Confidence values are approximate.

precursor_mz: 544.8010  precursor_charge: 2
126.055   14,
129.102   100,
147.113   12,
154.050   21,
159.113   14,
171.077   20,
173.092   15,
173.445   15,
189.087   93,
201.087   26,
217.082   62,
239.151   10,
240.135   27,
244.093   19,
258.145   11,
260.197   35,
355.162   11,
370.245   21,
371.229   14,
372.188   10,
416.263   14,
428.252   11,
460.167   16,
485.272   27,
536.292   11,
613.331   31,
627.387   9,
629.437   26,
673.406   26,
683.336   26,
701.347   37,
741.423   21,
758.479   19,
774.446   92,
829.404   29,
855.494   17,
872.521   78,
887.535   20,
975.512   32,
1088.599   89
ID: SENEKLQKL, 99%
Explained intensity: 57%
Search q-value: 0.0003
Protein match: Apoptosis-stimulating of p53 protein 1 (PPP1R13B, Q96KQ4)
Residues the ladder does not order: S1-E2, K5-L6, K8-L9
Peak annotations: 189.087 -> a2, 1088.599 -> p, 872.521 -> y7, 217.082 -> b2, 701.347 -> b6, 260.197 -> y2, 829.404 -> b7, 240.135 -> internal EK-H2O, 485.272 -> internal NEKL, 683.336 -> b6-H2O, 629.437 -> y5, 370.245 -> y3-H2O, 244.093 -> internal EN, 758.479 -> y6, 855.494 -> y7-NH3, 460.167 -> b4, 371.229 -> y3-NH3, 258.145 -> internal EK, 428.252 -> y7-NH3(2+), 536.292 -> p-NH3(2+), 372.188 -> internal NEK

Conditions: The analysed material came from Homo sapiens. The samples were not digested with a protease. Mass spectrometer used: Orbitrap Fusion.